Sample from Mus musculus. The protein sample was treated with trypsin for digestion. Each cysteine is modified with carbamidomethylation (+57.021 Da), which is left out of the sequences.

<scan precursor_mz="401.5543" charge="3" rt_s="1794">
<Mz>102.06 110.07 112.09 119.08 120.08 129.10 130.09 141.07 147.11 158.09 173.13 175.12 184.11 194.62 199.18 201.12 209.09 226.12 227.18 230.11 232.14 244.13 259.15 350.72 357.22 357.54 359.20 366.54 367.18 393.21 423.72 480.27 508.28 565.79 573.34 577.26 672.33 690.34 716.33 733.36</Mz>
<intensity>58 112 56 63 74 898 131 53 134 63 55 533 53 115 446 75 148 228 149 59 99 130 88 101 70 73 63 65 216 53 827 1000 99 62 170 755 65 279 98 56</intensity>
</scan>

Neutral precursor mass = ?
Applying (m/z − 1.00728) × 3 yields 1201.641 Da.

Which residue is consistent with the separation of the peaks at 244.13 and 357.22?
Measured gap 113.09 versus residue mass 113.08: a match to leucine or isoleucine (L/I).

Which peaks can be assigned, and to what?
175.12	y1 +R
194.62	y3++ +GR
259.15	y4++ +E
733.36	y6 +SE
367.18	y6++
423.72	y7++ +L
480.27	y8++ +I
244.13	b2 +DK
357.22	b3 +I
158.09	y1-NH3
716.33	y6-NH3
226.12	b2-H2O
173.13	LS-CO internal
199.18	IL-CO internal
201.12	LS internal
227.18	IL internal
102.06	immonium E
112.09	immonium R-NH3

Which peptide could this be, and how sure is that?
#1 DKILSEEGRR (99%)